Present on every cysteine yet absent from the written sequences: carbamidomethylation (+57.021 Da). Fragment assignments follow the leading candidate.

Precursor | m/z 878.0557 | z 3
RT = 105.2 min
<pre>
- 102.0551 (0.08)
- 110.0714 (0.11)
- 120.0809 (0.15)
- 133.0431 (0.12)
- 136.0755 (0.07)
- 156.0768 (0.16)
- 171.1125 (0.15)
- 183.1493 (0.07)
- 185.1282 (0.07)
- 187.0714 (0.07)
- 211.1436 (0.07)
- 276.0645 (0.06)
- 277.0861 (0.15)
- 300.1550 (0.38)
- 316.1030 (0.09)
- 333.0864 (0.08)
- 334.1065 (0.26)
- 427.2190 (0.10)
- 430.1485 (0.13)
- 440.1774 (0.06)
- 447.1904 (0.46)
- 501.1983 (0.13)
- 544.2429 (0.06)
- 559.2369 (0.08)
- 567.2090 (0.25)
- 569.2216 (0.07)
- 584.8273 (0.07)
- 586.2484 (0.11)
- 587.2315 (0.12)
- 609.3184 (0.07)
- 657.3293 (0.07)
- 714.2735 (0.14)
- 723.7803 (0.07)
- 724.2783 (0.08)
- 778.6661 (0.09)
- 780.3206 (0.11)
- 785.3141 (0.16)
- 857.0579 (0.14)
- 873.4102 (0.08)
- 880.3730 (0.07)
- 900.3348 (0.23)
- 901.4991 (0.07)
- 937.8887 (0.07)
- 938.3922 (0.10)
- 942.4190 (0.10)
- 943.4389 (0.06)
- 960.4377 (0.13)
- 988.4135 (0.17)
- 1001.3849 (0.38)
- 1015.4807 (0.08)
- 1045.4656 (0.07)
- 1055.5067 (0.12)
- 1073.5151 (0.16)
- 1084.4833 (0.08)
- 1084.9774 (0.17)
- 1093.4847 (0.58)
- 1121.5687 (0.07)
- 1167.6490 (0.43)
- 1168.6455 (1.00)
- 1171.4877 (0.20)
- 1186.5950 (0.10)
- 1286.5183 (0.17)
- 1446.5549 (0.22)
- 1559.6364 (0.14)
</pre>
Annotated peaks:
  156.0768 y1+
  316.1030 y2+
  430.1485 y3+
  567.2090 y4+
  714.2735 y5+
  785.3141 y6+
  900.3348 y7+
  1001.3849 y8+
  501.1983 y8++
  1171.4877 y10+
  586.2484 y10++
  1286.5183 y11+
  1446.5549 y12+
  723.7803 y12++
  1559.6364 y13+
  780.3206 y13++
  880.3730 y15++
  937.8887 y16++
  988.4135 y17++
  1093.4847 y19++
  171.1125 b2+
  300.1550 b3+
  447.1904 b4+
  544.2429 b5+
  657.3293 b6+
  873.4102 b8+
  960.4377 b9+
  1073.5151 b10+
  1186.5950 b11+
  1084.4833 y19-H2O++
  1084.9774 y19-NH3++
  942.4190 b9-H2O+
  1055.5067 b10-H2O+
  183.1493 int PL-CO
  187.0714 int GE
  211.1436 int PL
  276.0645 int CD
  277.0861 int EM(ox)
  333.0864 int CDG
  334.1065 int GEM(ox)
  427.2190 int PLTD
  102.0551 imm E
  110.0714 imm H
  120.0809 imm F
  133.0431 imm C(cam)
  724.2783 y12++ isotope
  938.3922 y16++ isotope
Candidate peptides:
* IGEM(ox)PLTDSILCDGLTDAFHNCH (secure)
PTMs: oxidation on M4; Molecular formula: C110H170N30O39S3; Theoretical neutral mass: 2631.1404 Da; Share of listed intensity explained: 73%; Protein's organism: Homo sapiens; Order not shown by the fragments: I1-G2, G14-L15

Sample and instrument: The sample material stems from Homo sapiens. The sample: strain: JY; material: cells; extract: HLA class I bound peptides (immunoprecipitation). Fragmentation = HCD.